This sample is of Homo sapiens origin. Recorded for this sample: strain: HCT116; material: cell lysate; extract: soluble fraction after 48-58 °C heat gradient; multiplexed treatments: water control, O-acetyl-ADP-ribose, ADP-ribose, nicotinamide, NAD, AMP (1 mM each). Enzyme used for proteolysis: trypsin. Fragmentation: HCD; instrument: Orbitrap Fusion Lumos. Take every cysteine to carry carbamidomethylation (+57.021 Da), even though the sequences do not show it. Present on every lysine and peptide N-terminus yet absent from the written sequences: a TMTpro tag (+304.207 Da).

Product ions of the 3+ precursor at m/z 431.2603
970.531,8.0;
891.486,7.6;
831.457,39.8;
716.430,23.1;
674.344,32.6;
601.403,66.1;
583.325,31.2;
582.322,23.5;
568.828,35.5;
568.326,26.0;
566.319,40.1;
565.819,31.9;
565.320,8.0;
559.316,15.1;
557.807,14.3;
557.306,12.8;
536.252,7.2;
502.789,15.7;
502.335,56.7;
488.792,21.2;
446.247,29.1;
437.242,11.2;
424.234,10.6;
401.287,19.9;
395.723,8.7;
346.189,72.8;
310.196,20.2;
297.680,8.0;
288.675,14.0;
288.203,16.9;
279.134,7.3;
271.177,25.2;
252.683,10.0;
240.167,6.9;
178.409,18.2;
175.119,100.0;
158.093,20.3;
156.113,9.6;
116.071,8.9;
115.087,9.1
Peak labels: y1-NH3 = 158.093, y1 = 175.119, y2-NH3 = 271.177, y2 = 288.203, b2 2+ = 288.675, b3 2+ = 346.189, b4 2+ = 395.723, y3 = 401.287, b5-H2O 2+ = 437.242, b5 2+ = 446.247, y4 = 502.335, b6 2+ = 502.789, b2-NH3 = 559.316, y5 = 601.403, b3-NH3 = 674.344, y6 = 716.430, y7 = 831.457, b5 = 891.486
Top hit: RDDVTLLR, 99%
PTMs: only the fixed ones
Error: +0.8 ppm
Matched intensity: 61%
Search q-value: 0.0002
From protein: Early endosome antigen 1 (EEA1, Q15075)
Residues: 82-89
Species: Homo sapiens
Residues whose order the peaks leave open: none